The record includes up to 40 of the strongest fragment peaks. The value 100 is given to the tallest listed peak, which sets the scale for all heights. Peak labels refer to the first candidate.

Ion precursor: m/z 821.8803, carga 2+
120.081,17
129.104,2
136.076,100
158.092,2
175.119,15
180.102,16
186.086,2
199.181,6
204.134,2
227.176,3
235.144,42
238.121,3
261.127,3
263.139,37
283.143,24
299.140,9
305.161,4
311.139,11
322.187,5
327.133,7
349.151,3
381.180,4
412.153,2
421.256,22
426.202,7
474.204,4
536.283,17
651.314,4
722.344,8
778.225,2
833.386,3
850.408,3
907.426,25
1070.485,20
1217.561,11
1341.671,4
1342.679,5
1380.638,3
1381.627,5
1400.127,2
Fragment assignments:
175.119  y1 +R
322.187  y2 +F
421.256  y3 +V
536.283  y4 +D
651.314  y5 +D
722.344  y6 +A
850.408  y7 +Q
907.426  y8 +G
1070.485  y9 +Y
1217.561  y10 +F
263.139  b2 +VY
426.202  b3 +Y
158.092  y1-NH3
305.161  y2-NH3
833.386  y7-NH3
235.144  a2
186.086  int GQ
283.143  int YF-CO
299.140  int YY-CO
311.139  int YF
327.133  int YY
349.151  int YGQ
474.204  int YYF
120.081  Imm-F
136.076  Imm-Y
Rank 1: VYYFYGQADDVFR (firm)
Modifications: none
Theoretical neutral mass: 1641.7464 Da
Protein: Exported protein (PMI1017, B4ETI9)
Neutral mass: 1641.746 Da

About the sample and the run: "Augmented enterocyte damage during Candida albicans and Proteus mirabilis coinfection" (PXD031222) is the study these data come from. The study's record names Candida albicans and Proteus mirabilis HI4320. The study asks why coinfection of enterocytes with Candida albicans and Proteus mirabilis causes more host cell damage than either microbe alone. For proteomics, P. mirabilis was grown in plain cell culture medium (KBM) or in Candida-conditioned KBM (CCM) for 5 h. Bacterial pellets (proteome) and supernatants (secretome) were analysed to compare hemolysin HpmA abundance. Protease for the digest: trypsin. The spectra were recorded on Q Exactive HF.